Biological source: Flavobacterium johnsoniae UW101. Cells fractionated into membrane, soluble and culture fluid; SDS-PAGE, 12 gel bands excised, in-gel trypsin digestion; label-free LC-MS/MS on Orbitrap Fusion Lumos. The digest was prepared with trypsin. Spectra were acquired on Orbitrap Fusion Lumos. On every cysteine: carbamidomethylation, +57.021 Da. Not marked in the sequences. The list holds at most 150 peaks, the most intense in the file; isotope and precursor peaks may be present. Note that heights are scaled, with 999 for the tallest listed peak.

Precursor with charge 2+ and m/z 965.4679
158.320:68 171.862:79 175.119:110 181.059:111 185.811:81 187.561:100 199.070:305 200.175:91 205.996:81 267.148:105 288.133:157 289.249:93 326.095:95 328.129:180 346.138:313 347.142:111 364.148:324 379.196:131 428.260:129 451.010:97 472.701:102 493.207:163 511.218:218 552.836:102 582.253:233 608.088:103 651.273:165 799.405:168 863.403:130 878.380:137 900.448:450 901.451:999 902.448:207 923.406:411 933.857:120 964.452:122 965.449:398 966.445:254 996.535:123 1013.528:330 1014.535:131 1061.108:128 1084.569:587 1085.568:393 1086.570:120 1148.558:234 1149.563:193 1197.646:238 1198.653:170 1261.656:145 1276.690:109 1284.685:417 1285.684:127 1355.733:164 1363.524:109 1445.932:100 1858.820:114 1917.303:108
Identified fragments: y1 = 175.119, y7 = 863.403, y11 = 1261.656, b3 = 364.148, b4 = 511.218, b5 = 582.253, y4-CH4SO = 428.260, y7-CH4SO = 799.405, y8-CH4SO = 900.448, y10-CH4SO = 1084.569, y12-CH4SO = 1284.685, y13-CH4SO = 1355.733, b2-H2O = 199.070, b3-H2O = 346.138, b4-H2O = 493.207, b6-H2O = 651.273, b3-H2O isotope = 347.142, y10-CH4SO isotope = 1085.568, y10-CH4SO 2nd isotope = 1086.570, y12-CH4SO isotope = 1285.684
Shortlist: {"[+42.0106]-SSFFASIALTNQEGM[+15.9949]LR": "tentative"}
Precursor neutral mass: 1928.921 Da